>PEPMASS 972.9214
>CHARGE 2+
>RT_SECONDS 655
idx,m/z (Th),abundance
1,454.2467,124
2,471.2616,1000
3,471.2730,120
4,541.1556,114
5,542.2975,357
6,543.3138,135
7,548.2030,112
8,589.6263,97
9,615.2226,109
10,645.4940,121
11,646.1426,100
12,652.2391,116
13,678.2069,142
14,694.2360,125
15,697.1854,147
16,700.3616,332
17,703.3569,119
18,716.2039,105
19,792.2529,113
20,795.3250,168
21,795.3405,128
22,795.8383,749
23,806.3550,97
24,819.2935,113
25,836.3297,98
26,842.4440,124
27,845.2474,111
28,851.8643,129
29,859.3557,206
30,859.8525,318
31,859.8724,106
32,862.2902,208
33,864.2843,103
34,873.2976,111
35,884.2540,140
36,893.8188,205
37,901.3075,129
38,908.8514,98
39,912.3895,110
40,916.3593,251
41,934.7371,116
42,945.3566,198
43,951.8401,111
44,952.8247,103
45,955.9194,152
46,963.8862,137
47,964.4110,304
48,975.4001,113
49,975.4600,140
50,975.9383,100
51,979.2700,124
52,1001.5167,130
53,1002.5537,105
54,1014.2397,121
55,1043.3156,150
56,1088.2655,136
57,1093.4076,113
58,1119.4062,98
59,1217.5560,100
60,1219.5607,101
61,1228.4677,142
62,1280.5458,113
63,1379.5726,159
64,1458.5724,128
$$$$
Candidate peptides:
1) LNQPDC[Carbamidomethyl]GC[Carbamidomethyl]GSGVSAAPAQR [90%]
Modified residues: carbamidomethylation on C6 and carbamidomethylation on C8
Molecular formula: C76H125N27O29S2
Calculated monoisotopic mass: 1943.8578 Da
Error: -15.2 ppm
Share of listed intensity explained: 22%
Backbone bonds with an ion: 7 of 18
Fragment matches:
- y4-NH3+, 454.2467
- y4+, 471.2730
- y5+, 542.2975
- y7+, 700.3616
- y16++, 795.3405
- y17++, 859.3557
- y17++ iso1, 859.8525
- b8+, 945.3566
- prec-NH3++, 964.4110
- y13+, 1217.5560
- b12-NH3+, 1228.4677

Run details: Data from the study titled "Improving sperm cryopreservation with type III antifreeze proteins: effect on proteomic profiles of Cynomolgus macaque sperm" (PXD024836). Conditions of this sample: organism: Macaca fascicularis; material: sperm. Digestion enzyme: trypsin. For these measurements the instrument was timsTOF Pro.